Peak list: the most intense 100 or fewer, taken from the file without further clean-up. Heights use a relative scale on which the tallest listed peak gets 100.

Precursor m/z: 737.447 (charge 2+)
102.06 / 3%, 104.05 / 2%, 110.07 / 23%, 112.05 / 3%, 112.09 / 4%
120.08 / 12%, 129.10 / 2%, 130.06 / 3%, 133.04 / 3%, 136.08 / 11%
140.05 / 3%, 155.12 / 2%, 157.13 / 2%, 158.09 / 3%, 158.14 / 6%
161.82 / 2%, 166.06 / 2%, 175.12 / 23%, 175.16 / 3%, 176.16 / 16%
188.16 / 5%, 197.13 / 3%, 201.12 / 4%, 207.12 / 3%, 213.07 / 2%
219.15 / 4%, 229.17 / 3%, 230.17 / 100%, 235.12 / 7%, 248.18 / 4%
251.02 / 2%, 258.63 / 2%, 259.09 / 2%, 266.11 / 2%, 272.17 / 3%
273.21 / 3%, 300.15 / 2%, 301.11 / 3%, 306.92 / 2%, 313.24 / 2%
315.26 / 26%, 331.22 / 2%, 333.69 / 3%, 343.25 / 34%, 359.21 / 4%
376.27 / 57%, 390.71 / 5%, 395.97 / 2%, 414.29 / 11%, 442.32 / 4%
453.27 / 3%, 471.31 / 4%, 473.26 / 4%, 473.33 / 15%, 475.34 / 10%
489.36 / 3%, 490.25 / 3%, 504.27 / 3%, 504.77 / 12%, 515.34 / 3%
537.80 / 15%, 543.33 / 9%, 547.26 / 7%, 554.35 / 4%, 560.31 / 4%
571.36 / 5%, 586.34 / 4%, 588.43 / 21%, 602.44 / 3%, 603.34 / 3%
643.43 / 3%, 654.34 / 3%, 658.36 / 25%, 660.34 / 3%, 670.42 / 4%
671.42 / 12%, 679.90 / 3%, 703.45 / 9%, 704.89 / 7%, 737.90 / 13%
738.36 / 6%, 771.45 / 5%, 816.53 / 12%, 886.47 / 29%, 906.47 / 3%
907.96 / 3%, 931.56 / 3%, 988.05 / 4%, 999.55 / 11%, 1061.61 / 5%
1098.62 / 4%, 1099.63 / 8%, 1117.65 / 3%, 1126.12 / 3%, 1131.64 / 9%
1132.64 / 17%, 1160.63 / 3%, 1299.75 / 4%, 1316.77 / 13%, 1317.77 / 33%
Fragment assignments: 102.06 (imm E); 230.17 (intact tag); 315.26 (a1); 343.25 (b1); 376.27 (y1); 414.29 (b2); 475.34 (y2); 515.34 (a3); 543.33 (b3); 588.43 (y3); 658.36 (b4); 703.45 (y4); 771.45 (b5); 816.53 (y5); 886.47 (b6); 931.56 (y6); 999.55 (b7); 1098.62 (b8); 1131.64 (y8)
Call: [+229.1629]-IAEDIDLVK[+229.1629]
Est. probability: 99%
Explained intensity: 46%
Backbone bonds with an ion: 8 of 8
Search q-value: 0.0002
Source protein: EF-hand domain-containing protein (NEMVEDRAFT_v1g98857, A7RZI2)
Organism: Nematostella vectensis
Measured neutral mass: 1472.879 Da

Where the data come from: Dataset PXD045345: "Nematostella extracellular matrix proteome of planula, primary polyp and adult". Species of origin: Nematostella vectensis. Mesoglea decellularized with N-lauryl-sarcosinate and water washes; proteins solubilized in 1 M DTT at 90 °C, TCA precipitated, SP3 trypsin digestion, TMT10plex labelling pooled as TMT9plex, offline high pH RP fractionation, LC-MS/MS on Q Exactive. The protein sample was treated with trypsin for digestion. Source instrument: Q Exactive.